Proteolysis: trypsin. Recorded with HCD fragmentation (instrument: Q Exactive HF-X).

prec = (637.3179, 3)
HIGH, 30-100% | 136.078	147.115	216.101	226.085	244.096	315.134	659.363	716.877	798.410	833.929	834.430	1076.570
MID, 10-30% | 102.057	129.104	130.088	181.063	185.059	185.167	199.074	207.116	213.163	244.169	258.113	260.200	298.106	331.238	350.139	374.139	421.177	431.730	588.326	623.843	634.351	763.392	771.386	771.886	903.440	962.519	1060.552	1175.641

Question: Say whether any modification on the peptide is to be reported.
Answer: No, nothing to report.

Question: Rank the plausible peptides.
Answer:
#1 NEAYDAAVNKAESTDALK (prob. 0.99)

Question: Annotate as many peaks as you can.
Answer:
| m/z | ion |
|---|---|
| 102.057 | immonium E |
| 129.104 | y1-H2O |
| 130.088 | y1-NH3 |
| 136.078 | immonium Y |
| 147.115 | y1 |
| 216.101 | a2 |
| 226.085 | b2-H2O |
| 244.096 | b2 |
| 258.113 | internal DAA |
| 260.200 | y2 |
| 298.106 | b3-NH3 |
| 315.134 | b3 |
| 331.238 | y3 |
| 350.139 | internal AYD |
| 421.177 | internal AYDA |
| 588.326 | y11++ |
| 623.843 | y12++ |
| 634.351 | y6 |
| 659.363 | y13++ |
| 716.877 | y14++ |
| 763.392 | y7 |
| 798.410 | y15++ |
| 833.929 | y16++ |
| 834.430 | y8 |
| 962.519 | y9 |
| 1076.570 | y10 |
| 1175.641 | y11 |

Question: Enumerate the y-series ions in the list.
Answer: y1, y2, y3, y6, y7, y8, y9, y10, y11, y12, y13, y14, y15 and y16.